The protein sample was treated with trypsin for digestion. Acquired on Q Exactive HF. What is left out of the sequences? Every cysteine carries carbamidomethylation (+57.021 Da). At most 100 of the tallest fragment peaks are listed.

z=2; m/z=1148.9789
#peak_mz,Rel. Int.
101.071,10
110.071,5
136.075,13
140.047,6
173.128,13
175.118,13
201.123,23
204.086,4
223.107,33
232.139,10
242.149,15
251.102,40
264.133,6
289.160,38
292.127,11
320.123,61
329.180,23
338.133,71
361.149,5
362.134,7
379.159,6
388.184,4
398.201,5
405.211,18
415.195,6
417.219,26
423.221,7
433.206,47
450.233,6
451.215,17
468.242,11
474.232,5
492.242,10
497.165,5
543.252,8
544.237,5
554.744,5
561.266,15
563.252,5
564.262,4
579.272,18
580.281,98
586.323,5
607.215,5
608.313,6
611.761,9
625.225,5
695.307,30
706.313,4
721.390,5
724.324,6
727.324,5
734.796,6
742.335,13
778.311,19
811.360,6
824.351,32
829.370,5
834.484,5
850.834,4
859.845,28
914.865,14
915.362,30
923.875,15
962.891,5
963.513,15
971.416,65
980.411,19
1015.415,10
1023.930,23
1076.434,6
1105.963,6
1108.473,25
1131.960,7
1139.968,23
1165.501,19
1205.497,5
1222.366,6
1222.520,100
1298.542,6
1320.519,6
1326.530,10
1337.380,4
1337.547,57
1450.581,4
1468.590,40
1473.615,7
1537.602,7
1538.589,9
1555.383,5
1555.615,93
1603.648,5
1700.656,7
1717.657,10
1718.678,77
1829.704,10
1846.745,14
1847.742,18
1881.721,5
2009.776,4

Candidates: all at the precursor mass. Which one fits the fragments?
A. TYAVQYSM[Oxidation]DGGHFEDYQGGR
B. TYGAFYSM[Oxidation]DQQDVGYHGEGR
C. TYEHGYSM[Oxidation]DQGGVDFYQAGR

A

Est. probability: 0.99
Assigned peaks:
101.071: Q immonium
110.071: H immonium
136.075: Y immonium
175.118: y1+
232.139: y2+
289.160: y3+
361.149: int QYS-H2O
379.159: int QYS
417.219: y4+
563.252: y5-NH3+
580.281: y5+
611.761: y11++
695.307: y6+
824.351: y7+
850.834: b15-NH3++
971.416: y8+
1108.473: y9+
1139.968: prec-H2O++
1165.501: y10+
1205.497: y11-NH3+
1222.520: y11+
1298.542: a12+
1320.519: y12-NH3+
1326.530: b12+
1337.547: y12+
1473.615: b13+
1700.656: b15-NH3+
1717.657: b15+